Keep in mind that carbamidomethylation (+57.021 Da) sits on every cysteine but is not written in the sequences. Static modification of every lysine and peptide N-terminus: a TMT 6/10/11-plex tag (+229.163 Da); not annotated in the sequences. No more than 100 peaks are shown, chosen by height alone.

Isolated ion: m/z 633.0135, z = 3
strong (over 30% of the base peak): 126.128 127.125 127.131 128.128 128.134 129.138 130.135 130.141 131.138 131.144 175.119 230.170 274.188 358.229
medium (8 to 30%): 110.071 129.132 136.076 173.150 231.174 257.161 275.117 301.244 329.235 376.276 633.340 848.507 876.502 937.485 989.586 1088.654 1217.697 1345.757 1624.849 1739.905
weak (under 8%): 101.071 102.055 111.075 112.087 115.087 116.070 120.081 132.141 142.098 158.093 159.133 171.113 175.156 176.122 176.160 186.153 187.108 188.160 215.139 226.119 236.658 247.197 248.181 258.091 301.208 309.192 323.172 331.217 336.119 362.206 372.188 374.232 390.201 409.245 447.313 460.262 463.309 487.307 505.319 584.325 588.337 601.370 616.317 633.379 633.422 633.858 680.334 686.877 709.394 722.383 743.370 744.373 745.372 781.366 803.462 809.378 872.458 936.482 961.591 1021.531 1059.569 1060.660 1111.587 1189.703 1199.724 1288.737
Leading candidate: CKELVEAGYDVR
Match confidence: very strong, 99%
Modified residues: only the fixed ones | Chemical formula: C77[13C]8H139N19[15N]2O25S | Calculated monoisotopic mass: 1896.0181 Da | Matched intensity: 75% | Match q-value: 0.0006 | Species: Homo sapiens | Observed mass: 1896.019 Da | Order not shown by the fragments: Y9-D10
Annotated peaks: 128.134 tag reporter, 274.188 y2, 230.170 cleaved tag, 128.128 tag reporter, 130.141 tag reporter, 127.125 tag reporter, 127.131 tag reporter, 126.128 tag reporter, 131.144 tag reporter, 131.138 tag reporter, 129.138 tag reporter, 175.119 y1, 130.135 tag reporter, 876.502 b3, 989.586 b4, 1217.697 b6, 231.174 cleaved tag+i, 136.076 immonium Y, 1345.757 b8, 1088.654 b5, 129.132 tag reporter, 257.161 y2-17, 848.507 a3, 158.093 y1-17, 1288.737 b7, 680.334 y6, 961.591 a4, 102.055 immonium E, 1189.703 a6, 1060.660 a5, 112.087 immonium R-17, 132.141 tag reporter+i, 809.378 y7, 390.201 b1, 362.206 a1, 336.119 int GYD, 1021.531 y9, 372.188 y3-17, 176.122 y1+i, 374.232 b2^2

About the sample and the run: Sample: Homo sapiens. Proteins were subjected to digestion with trypsin. The instrument used was Q Exactive HF-X. The software merged each recognised isotope cluster into one peak at charge 1.